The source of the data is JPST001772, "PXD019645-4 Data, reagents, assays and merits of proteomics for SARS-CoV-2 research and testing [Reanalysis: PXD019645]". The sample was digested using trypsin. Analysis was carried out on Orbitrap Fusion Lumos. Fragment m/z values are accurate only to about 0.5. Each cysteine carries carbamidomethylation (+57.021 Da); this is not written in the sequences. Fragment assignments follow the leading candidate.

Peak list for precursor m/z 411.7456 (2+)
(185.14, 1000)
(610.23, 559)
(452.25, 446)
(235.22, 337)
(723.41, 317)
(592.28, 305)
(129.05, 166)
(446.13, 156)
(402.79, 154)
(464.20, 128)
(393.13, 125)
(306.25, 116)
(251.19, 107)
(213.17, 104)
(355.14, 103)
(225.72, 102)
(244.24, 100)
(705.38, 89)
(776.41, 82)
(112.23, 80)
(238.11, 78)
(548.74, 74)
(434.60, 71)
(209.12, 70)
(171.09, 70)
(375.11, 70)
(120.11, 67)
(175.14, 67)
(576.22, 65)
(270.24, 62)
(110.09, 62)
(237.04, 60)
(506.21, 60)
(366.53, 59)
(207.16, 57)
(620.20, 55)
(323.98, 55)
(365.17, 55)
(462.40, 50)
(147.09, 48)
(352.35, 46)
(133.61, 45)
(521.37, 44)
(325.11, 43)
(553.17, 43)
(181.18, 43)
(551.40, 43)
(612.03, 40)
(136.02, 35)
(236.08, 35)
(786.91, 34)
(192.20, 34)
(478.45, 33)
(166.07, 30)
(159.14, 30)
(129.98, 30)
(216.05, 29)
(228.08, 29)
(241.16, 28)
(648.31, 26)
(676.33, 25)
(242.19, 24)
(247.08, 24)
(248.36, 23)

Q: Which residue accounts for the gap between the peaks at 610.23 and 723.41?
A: Observed 113.18, residue mass 113.08, matched to leucine or isoleucine (L/I).

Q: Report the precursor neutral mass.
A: The neutral mass is 821.477 Da, from (m/z − 1.00728) × 2.

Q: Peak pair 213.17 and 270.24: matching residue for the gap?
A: Taking the difference yields 57.07, in agreement with glycine (G), residue mass 57.02.

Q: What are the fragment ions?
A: 147.09 [y1 +K] | 355.14 [y3 +HA] | 452.25 [y4 +P] | 610.23 [y6 +GT] | 723.41 [y7 +I] | 213.17 [b2 +VI] | 270.24 [b3 +G] | 676.33 [b7] | 129.05 [y1-H2O] | 705.38 [y7-H2O] | 185.14 [a2] | 402.79 [prec-H2O(2+)] | 110.09 [imm. H]

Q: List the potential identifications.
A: VIGTPHAK (confident, 99%)

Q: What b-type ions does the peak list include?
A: b2, b3 and b7.